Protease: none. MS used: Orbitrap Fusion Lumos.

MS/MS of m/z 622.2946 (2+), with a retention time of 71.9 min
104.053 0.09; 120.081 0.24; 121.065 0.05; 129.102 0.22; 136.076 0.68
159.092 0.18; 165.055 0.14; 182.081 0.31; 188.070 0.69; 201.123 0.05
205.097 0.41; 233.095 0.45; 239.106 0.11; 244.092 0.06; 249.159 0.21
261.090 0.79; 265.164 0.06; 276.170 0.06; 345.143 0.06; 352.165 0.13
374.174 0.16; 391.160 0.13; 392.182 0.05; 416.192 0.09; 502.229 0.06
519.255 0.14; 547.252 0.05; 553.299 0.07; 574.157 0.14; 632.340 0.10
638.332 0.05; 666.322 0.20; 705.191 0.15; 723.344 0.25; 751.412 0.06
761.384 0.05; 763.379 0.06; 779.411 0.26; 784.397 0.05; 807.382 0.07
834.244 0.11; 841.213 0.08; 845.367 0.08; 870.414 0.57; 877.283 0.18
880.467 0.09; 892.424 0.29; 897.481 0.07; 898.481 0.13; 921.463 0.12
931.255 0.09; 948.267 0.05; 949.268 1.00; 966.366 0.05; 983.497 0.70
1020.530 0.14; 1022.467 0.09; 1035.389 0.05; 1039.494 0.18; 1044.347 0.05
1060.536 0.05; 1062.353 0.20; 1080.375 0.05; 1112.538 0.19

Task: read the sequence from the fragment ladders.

The uncharged mass of the precursor at m/z 622.2946 (2+) is 1242.575 Da.

Take water plus a proton (19.018) as the start and read the y series from the C-terminus:
y1 205.097: +186.079 = W
y2 352.165: +147.068 = F
y 723.344: +371.179 = a gap, left open
y 870.414: +147.070 = F
y 983.497: +113.083 = L/I
y 1112.538: +129.041 = E
From the last y ion to the intact peptide (MH+): 131.04 = M

Series: b; read from: N-terminus; start: a proton (1.007):
b2 261.090: +260.083 = maybe E + M; order not shown
b3 374.174: +113.084 = L/I
b 763.379: +389.205 = a gap, left open
b 892.424: +129.045 = E
b 1039.494: +147.070 = F
Delta mass, final b ion to full peptide (MH+ minus water): 186.08 = W

Given the precursor mass, the b ion at 763.379 and the y ion at 723.344 break bonds that are 242.13 apart: maybe E + L/I, or K + N; order not shown

What the steps support is MELF<242.13>EFW; they leave the rest open. Read L as L or I.

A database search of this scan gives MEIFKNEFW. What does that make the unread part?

The gap of 242.13 is KN, calculated 242.138.
Peptide mass: 1242.574 Da (calculated).

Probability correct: 99%
Ion assignments:
b2	261.09
y7	983.50
y6	870.41
a2	233.10
y1	205.10
b7	892.42
y5	723.34
F immonium	120.08
y8	1112.54
W immonium	159.09
b8	1039.49
b3	374.17
FKNE internal	519.26
y2	352.17
NEF internal	391.16
M immonium	104.05
b8-NH3	1022.47
FK internal	276.17
NE internal	244.09
b6	763.38